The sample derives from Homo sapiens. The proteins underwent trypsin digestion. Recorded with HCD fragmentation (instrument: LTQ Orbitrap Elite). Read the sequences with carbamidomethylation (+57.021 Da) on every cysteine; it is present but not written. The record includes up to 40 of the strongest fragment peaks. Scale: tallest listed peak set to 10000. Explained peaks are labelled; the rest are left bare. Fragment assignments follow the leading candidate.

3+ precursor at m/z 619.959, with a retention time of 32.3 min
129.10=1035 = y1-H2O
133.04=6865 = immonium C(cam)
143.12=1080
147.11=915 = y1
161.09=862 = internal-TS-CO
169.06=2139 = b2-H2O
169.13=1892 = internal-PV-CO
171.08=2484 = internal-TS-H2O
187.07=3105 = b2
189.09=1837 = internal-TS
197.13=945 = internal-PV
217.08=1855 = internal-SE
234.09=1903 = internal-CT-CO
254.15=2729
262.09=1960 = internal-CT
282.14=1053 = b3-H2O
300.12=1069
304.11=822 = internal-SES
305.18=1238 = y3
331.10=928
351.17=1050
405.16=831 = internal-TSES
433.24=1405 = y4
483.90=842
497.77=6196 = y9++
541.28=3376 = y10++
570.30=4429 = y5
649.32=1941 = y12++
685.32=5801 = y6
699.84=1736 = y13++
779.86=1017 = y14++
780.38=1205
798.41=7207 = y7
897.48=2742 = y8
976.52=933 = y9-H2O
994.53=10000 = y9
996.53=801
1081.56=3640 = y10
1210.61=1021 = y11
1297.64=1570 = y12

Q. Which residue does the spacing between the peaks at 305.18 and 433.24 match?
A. The residue mass of glutamine (Q) is 128.06, which matches the gap of 128.06.

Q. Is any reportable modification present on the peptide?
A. The answer is no.

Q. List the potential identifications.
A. EGICTSESPVIDHQGTK
Match confidence: 0.99

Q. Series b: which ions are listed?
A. b2.